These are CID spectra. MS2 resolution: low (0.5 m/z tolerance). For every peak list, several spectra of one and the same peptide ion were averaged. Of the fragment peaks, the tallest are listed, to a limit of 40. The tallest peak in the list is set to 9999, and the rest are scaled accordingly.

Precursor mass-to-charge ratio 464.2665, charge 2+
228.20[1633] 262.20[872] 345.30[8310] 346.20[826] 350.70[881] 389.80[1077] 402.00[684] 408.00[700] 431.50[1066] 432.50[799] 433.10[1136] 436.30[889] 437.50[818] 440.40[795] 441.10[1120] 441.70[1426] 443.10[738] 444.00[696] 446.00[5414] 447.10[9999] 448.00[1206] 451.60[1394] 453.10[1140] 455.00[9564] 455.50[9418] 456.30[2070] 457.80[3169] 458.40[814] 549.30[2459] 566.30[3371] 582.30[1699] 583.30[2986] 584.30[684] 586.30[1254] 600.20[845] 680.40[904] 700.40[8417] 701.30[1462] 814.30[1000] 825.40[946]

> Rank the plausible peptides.
1. LNNQLPTK (secure)

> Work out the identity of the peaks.
b2 228.20; y3 345.30; y6^2 350.70; y7^2 408.00; y4-H2O 440.40; b4-NH3 453.10; precursor-H2O^2 455.00; y4 458.40; b5-NH3 566.30; b5 583.30; b5+i 584.30; y5 586.30; b6 680.40; y6 700.40; y6+i 701.30; y7 814.30

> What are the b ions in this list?
b2, b5 and b6.

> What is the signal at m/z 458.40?
m/z 458.40 is due to y4, that is, the last 4 residues (LPTK), charge 1+.

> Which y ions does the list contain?
y3, y4, y5, y6 and y7.